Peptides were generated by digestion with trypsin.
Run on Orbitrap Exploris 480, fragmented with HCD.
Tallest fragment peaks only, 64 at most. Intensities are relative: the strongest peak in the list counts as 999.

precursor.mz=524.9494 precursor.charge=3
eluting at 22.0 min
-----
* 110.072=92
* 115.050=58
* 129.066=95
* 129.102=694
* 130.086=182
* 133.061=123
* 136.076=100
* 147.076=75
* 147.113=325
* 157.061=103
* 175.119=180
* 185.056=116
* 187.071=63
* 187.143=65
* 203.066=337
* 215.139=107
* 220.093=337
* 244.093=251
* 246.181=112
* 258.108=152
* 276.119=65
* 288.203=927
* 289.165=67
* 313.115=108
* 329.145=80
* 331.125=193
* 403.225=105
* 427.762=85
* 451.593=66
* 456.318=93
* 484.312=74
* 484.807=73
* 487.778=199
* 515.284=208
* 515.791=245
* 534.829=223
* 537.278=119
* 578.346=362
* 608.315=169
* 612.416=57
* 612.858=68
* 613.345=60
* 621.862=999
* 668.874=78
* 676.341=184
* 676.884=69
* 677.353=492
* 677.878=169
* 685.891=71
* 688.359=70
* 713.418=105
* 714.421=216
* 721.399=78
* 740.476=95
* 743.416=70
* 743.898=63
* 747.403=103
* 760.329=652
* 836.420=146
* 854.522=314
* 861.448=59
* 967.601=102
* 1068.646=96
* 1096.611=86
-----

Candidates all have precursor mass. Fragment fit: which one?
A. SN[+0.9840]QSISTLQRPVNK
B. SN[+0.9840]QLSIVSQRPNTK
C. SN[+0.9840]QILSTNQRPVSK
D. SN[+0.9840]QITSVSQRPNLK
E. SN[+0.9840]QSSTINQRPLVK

E fits best.

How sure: near certain, 98%
What each peak is: 621.862 -> y11(2+), 129.102 -> y1-H2O, 578.346 -> y10(2+), 203.066 -> b2, 147.113 -> y1, 854.522 -> y7, 534.829 -> y9(2+), 331.125 -> b3, 130.086 -> y1-NH3, 258.108 -> int(SST-H2O), 185.056 -> b2-H2O, 246.181 -> y2, 313.115 -> b3-H2O, 967.601 -> y8, 1068.646 -> y9, 740.476 -> y6, 456.318 -> y4, 427.762 -> y7(2+), 685.891 -> y12(2+), 676.884 -> y12-H2O(2+), 612.858 -> y11-H2O(2+), 276.119 -> int(SST), 613.345 -> y11-NH3(2+), 612.416 -> y5